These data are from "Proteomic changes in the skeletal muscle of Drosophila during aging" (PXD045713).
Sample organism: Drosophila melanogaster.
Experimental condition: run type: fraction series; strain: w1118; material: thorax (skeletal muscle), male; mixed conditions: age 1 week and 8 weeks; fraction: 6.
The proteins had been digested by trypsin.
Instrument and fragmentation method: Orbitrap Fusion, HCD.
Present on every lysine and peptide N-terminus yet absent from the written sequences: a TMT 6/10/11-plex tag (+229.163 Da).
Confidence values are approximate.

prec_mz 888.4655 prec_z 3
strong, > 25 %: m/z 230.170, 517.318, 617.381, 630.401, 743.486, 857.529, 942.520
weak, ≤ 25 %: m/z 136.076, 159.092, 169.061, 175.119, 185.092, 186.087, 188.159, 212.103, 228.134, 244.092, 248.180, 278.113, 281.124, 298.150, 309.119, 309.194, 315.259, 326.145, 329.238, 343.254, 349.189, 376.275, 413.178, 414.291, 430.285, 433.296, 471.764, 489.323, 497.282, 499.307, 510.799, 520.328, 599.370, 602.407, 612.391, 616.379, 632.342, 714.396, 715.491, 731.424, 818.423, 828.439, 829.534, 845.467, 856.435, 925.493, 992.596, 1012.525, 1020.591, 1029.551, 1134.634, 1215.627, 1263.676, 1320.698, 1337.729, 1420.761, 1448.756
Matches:
* ISSIINYNEGQWSPNNPSGK, 0.99
Elemental formula: C112[13C]8H185N29[15N]2O37; Monoisotopic mass: 2662.3757 Da; Precursor mass error: -0.4 ppm; Intensity explained: 91%; Backbone bonds with an ion: 19 of 19; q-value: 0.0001; Protein: Eukaryotic translation initiation factor 4G1, isoform B (eIF4G1, A8DZ29); Position in protein: 852-871; Species: Drosophila melanogaster; Residues whose order the peaks leave open: none
Annotation: [(136.08, "immonium Y"), (159.09, "immonium W"), (185.09, "internal SP"), (186.09, "internal GQ"), (212.10, "internal PN"), (228.13, "internal IN"), (230.17, "intact tag"), (244.09, "internal NE"), (278.11, "internal NY"), (309.19, "y4^2"), (315.26, "a1"), (326.15, "internal PNN"), (343.25, "b1"), (376.28, "y1"), (413.18, "internal SPNN"), (430.29, "b2"), (433.30, "y2"), (471.76, "y7^2"), (489.32, "a3"), (499.31, "b3-H2O"), (517.32, "b3"), (520.33, "y3"), (599.37, "y4-H2O"), (602.41, "a4"), (612.39, "b4-H2O"), (617.38, "y4"), (630.40, "b4"), (714.40, "y5-NH3"), (715.49, "a5"), (731.42, "y5"), (743.49, "b5"), (828.44, "y6-NH3"), (829.53, "a6"), (845.47, "y6"), (857.53, "b6"), (925.49, "y7-NH3"), (942.52, "y7"), (992.60, "a7"), (1012.53, "y8-NH3"), (1020.59, "b7"), (1029.55, "y8"), (1134.63, "b8"), (1215.63, "y9"), (1263.68, "b9"), (1320.70, "b10"), (1420.76, "a11"), (1448.76, "b11")]